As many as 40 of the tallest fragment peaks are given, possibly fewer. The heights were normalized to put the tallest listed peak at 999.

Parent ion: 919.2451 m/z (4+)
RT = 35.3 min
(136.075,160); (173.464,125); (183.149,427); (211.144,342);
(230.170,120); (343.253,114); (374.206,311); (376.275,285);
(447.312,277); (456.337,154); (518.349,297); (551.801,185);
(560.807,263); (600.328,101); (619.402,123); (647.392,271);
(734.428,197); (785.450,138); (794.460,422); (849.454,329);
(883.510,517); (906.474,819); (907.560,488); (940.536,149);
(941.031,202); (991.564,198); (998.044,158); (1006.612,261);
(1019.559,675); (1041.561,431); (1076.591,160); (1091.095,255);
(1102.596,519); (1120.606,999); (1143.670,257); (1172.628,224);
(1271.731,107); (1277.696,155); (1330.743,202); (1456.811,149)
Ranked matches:
1. [TMT6plex]-ILYDN[Deamidated]GLTPIYVSDNPVLNAQHVLFEAAK[TMT6plex] (good, 90%)
Mods: a TMT 6/10/11-plex tag on the N-terminus, deamidation on N5 and a TMT 6/10/11-plex tag on K29
Precursor mass error: -8.1 ppm
Matched intensity: 89%
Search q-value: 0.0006
Species: Chaetomium thermophilum
Order not shown by the fragments: P9-I10, P16-V17, N19-A20, V23-L24
Labelled peaks:
(136.075,160) <imm(Y)>; (173.464,125) <?>; (183.149,427) <int. PI-CO>; (211.144,342) <int. PI>;
(230.170,120) <intact tag>; (343.253,114) <b1>; (374.206,311) <int. PIY>; (376.275,285) <y1>;
(447.312,277) <y2>; (456.337,154) <b2>; (518.349,297) <y3>; (551.801,185) <?>;
(560.807,263) <?>; (600.328,101) <?>; (619.402,123) <b3>; (647.392,271) <y4>;
(734.428,197) <b4>; (785.450,138) <y12 2+>; (794.460,422) <y5>; (849.454,329) <b5>;
(883.510,517) <y14 2+>; (906.474,819) <b6>; (907.560,488) <?>; (940.536,149) <y15 2+>;
(941.031,202) <y15 2+ M+1>; (991.564,198) <a7>; (998.044,158) <y16 2+>; (1006.612,261) <y7>;
(1019.559,675) <b7>; (1041.561,431) <y17 2+>; (1076.591,160) <?>; (1091.095,255) <y18 2+>;
(1102.596,519) <b8-H2O>; (1120.606,999) <b8>; (1143.670,257) <y8>; (1172.628,224) <y19 2+>;
(1271.731,107) <y9>; (1277.696,155) <y21 2+>; (1330.743,202) <b10>; (1456.811,149) <y11>

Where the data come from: This one is from Thermochaetoides thermophila. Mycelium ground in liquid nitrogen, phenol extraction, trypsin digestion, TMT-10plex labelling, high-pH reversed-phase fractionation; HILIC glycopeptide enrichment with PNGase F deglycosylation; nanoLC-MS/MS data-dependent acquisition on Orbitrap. The sample: strain: CGMCC 3.17990; material: mycelium; medium: CCM medium; time: 3 days growth; temperature: 30, 50 and 55 °C mixed in one TMT set; fraction: 9. Enzyme: trypsin. Peptides were fragmented with HCD and the spectra were recorded on Q Exactive Plus.